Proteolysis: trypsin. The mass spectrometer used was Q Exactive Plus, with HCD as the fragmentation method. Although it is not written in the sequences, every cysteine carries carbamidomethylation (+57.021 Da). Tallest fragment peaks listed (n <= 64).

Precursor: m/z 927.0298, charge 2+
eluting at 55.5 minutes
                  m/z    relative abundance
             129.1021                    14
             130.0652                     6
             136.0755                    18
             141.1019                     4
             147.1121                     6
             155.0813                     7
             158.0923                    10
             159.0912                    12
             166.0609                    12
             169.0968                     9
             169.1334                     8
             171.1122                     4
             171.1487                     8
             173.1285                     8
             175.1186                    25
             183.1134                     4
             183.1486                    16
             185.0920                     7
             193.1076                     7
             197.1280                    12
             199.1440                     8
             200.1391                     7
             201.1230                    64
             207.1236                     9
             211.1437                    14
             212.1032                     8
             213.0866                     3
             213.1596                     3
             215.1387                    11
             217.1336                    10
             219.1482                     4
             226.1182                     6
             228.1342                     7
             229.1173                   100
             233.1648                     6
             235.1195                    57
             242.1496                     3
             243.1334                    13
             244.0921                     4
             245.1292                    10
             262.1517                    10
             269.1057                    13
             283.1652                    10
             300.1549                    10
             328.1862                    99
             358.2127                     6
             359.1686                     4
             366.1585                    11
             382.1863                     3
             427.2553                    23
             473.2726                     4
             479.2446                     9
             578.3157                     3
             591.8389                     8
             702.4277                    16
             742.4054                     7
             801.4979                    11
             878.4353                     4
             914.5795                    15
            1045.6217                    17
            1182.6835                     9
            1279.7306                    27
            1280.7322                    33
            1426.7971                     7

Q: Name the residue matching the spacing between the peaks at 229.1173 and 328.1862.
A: Here the gap is 99.0689, a match for valine (V) with its residue mass of 99.0684.

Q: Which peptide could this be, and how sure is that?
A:
1. DIVVFPHMIVPLFVAR - very high

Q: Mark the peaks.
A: 229.1173 is b2, 328.1862 is b3, 201.1230 is a2, 235.1195 is internal-PH, 1280.7322 is y11 isotope, 1279.7306 is y11, 175.1186 is y1, 427.2553 is b4, 1045.6217 is y9, 702.4277 is y6, 183.1486 is internal-PL-CO, 914.5795 is y8, 211.1437 is internal-PL, 269.1057 is internal-HM, 197.1280 is internal-VP, 366.1585 is internal-PHM, 801.4979 is y7, 217.1336 is internal-FP-CO, 158.0923 is y1-NH3, 245.1292 is internal-FP, 479.2446 is internal-PHMI, 1182.6835 is y10, 207.1236 is internal-PH-CO, 199.1440 is internal-VV, 591.8389 is y10^2, 169.1334 is internal-VP-CO, 171.1487 is internal-VV-CO, 1426.7971 is y12, 358.2127 is internal-PLF, 171.1122 is internal-VA, 382.1863 is internal-FPH, 213.1596 is internal-IV

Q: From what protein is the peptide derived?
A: Lon protease (lon, A0ABX6ELR3, Methylocystis rosea), residues 24 to 39.

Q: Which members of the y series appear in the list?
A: y1, y6, y7, y8, y9, y10, y11 and y12.

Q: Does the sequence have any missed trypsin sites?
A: There are none.

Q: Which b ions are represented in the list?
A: b2, b3 and b4.